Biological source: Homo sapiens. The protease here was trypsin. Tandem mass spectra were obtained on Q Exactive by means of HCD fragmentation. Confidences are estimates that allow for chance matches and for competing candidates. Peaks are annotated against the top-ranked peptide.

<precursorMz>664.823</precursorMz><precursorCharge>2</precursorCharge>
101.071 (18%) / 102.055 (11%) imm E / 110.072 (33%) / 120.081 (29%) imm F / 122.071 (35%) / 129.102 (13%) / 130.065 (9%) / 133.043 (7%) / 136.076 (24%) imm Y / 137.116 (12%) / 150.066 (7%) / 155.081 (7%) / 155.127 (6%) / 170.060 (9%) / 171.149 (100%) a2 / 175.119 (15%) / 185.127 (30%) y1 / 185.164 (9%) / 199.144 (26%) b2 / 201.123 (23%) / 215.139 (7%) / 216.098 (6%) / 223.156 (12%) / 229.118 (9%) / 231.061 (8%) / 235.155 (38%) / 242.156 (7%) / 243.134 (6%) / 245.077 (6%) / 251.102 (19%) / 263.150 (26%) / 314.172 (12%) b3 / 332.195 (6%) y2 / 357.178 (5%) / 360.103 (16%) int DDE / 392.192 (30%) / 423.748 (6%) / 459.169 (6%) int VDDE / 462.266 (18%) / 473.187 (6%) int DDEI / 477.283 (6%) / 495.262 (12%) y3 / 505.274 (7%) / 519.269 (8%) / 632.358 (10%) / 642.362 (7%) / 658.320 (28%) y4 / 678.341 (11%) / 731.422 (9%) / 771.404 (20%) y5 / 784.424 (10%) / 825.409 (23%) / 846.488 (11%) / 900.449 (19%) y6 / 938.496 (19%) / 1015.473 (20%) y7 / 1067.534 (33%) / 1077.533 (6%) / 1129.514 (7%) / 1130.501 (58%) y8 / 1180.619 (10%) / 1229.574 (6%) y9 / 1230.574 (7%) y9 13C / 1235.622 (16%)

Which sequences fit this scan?
VVDDEIYYFR(+10)
Posterior probability: 99%
Lower-ranked matches: none close